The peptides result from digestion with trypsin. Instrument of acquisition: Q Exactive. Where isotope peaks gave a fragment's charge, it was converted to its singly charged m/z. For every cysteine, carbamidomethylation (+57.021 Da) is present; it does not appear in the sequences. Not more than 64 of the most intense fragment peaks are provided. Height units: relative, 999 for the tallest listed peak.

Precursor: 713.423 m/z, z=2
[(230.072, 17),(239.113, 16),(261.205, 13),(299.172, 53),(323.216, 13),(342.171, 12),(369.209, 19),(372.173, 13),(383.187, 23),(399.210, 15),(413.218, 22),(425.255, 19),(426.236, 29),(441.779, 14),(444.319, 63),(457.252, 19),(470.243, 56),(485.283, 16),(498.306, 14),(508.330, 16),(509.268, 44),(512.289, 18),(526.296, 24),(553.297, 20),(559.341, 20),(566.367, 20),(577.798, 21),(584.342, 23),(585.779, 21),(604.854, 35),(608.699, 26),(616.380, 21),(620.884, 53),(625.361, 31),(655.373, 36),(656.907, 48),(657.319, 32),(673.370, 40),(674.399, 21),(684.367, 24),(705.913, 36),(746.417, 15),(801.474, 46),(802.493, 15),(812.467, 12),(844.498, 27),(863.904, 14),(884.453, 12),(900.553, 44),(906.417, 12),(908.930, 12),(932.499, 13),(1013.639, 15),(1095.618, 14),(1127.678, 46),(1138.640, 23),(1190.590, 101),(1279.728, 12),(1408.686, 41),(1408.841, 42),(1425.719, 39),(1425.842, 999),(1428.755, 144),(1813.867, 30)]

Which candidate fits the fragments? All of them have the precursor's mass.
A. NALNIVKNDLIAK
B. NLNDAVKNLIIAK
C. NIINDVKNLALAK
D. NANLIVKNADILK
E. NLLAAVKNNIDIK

Option: A; peptide: NALNIVKNDLIAK.

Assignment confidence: 0.99
Fragment matches: 299.172 -> b3, 413.218 -> b4, 425.255 -> b8-H2O^2, 441.779 -> y8-H2O^2, 444.319 -> y4, 498.306 -> a5, 509.268 -> b5-NH3, 526.296 -> b5, 559.341 -> y5, 604.854 -> b11^2, 620.884 -> y11^2, 625.361 -> b6, 655.373 -> y6-H2O, 801.474 -> y7, 900.553 -> y8, 1013.639 -> y9, 1095.618 -> b10, 1127.678 -> y10, 1279.728 -> b12, 1425.842 -> parent